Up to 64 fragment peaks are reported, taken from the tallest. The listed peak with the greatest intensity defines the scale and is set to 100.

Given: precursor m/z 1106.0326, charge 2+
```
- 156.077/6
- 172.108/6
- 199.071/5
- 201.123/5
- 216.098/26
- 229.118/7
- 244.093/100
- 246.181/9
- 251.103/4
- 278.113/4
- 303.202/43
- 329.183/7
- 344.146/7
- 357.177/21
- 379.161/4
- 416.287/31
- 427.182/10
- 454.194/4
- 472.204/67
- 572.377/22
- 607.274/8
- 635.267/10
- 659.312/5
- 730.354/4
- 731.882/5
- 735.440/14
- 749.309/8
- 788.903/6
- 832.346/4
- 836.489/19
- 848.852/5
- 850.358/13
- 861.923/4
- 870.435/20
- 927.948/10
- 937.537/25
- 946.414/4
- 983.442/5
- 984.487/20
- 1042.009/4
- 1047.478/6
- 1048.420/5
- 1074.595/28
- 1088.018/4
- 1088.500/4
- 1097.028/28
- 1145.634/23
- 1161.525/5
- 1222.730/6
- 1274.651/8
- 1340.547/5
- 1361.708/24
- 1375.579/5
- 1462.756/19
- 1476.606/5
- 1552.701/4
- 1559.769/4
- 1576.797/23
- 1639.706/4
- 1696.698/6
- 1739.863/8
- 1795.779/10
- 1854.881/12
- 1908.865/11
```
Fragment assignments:
201.123,int. DI-28
216.098,a2
229.118,int. DI
244.093,b2
246.181,y2
278.113,int. YN
303.202,y3
329.183,a3
344.146,int. DID
357.177,b3
379.161,int. YNT
416.287,y4
454.194,b4-18
472.204,b4
572.377,y6
607.274,a5
635.267,b5
731.882,y14^2+
735.440,y7
749.309,b6
788.903,y15^2+
832.346,b7-18
836.489,y8
848.852,b15^2+
850.358,b7
861.923,y16-17^2+
870.435,y16^2+
927.948,y17^2+
937.537,y9
946.414,b17-17^2+
983.442,b18^2+
984.487,y18^2+
1042.009,y19^2+
1048.420,b9-18
1074.595,y10
1097.028,parent-18^2+
1145.634,y11
1361.708,y13
1375.579,b12
1462.756,y14
1559.769,y15-17
1576.797,y15
1696.698,b15
1739.863,y16
1795.779,b16
1854.881,y17
1908.865,b17
Top candidate: [Carbamidomethyl]-ADIDYNTSEAHTTYGVIGVK
Certainty: outside chance, 30%
Other possibilities: [Carbamidomethyl]-ADIDYNTSEAHTTYGVLGVK [outside chance, 30%]; AD[Carbamidomethyl]IDYNTSEAHTTYGVIGVK [outside chance, 15%]; none of these [outside chance, 25%]

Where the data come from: Sample details: method: data-dependent acquisition. The protein sample was treated with trypsin for digestion. The technique used to fragment the peptides was HCD.